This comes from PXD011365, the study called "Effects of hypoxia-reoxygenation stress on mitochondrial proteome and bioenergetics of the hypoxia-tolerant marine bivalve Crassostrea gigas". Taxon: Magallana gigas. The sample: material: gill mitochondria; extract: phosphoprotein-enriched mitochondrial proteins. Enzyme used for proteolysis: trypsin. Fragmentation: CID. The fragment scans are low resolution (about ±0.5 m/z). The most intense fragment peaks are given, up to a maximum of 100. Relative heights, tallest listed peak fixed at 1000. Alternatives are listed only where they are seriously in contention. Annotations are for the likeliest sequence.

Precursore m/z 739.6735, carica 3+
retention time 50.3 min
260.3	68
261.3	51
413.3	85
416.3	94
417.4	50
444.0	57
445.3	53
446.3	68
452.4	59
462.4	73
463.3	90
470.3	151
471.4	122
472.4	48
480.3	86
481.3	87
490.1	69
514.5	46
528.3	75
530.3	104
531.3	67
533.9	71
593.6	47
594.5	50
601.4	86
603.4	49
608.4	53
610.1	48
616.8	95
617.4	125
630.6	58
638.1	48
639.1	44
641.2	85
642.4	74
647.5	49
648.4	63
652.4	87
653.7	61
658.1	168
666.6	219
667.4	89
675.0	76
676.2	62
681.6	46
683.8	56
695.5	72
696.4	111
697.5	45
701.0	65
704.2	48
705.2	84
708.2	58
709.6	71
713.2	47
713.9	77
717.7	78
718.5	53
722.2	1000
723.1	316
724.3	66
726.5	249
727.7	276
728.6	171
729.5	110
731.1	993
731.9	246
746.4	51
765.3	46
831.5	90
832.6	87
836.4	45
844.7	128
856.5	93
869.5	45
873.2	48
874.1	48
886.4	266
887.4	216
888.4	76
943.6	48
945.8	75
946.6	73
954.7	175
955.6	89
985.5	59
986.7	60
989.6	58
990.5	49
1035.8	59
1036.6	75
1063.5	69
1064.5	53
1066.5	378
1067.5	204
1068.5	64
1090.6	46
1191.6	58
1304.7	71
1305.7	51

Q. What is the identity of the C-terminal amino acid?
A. K, lysine.

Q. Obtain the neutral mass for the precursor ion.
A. The expression (m/z − 1.00728) × 3 evaluates to 2215.999 Da.

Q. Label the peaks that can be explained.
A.
| m/z | ion |
|---|---|
| 530.3 | y4 |
| 726.5 | y6 +PV |
| 886.4 | y7 +C[+57.0215] |
| 985.5 | y8 +V |
| 641.2 | b5 |
| 856.5 | b7 +SQ |
| 943.6 | b8 +S |
| 616.8 | b10++ +C[+57.0215]E |
| 666.6 | b11++ +V |
| 746.4 | b12++ +C[+57.0215] |
| 844.7 | b14++ +PV |
| 954.7 | b16++ +GY |

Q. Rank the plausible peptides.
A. {"IRNEQSQSC[+57.0215]EVC[+57.0215]PVGYYK": "almost certain"}

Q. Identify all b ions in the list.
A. b5, b7, b8, b10, b11, b12, b14 and b16.